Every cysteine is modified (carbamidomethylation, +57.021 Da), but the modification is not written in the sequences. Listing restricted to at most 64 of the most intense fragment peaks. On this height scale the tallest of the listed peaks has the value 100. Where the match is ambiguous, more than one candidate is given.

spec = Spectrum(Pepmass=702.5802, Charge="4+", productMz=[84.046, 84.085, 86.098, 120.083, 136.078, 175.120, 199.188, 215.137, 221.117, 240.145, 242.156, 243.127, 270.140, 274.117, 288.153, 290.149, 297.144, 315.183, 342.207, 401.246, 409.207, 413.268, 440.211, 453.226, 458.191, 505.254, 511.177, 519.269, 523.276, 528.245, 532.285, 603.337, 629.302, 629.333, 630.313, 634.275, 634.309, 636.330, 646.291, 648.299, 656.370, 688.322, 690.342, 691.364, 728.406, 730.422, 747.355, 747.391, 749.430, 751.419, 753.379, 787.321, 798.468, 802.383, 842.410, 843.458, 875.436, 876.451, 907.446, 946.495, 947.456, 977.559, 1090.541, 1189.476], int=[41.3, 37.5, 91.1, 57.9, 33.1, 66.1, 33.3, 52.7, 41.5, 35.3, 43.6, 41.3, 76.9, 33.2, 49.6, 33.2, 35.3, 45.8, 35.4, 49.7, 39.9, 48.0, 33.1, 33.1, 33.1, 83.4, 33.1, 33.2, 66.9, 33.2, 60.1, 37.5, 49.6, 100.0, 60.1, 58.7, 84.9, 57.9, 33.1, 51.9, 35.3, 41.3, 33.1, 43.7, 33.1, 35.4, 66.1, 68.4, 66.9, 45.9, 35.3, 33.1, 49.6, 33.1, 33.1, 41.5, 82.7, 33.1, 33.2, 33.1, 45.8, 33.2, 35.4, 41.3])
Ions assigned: y1 +R (175.120), y4 +ACV (505.254), y5 +E (634.309), y6 +L (747.391), y7 +Q (875.436), y8 +A (946.495), y23^3 (907.446), b3 +SSI (288.153), b4 +L (401.246), b7 +LDV (728.406), y11-H2O^2 (646.291), b3-H2O (270.140), int. LLD (342.207), imm(E-H2O) (84.046), imm(L/I) (86.098)
Best candidate: SSILLDVKPWDDETDM[Oxidation]AQLEACVR
Confidence: 90%
Modifications: oxidation on M16
Molecular formula: C119H191N31O43S2
Precursor mass error: -8.4 ppm
Share of listed intensity explained: 29%
Cleavages seen: 10 of 23
Source protein: Elongation factor 1-delta (EEF1D, P29692)
Position in protein: 196-219
Taxon: Homo sapiens
Neutral mass: 2806.292 Da

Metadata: The analysed material came from Homo sapiens. Experimental condition: strain: 201B7 induced pluripotent stem cell line (passage 32); material: cell lysate tryptic digest. The digest was prepared with trypsin. The instrument was TripleTOF 5600.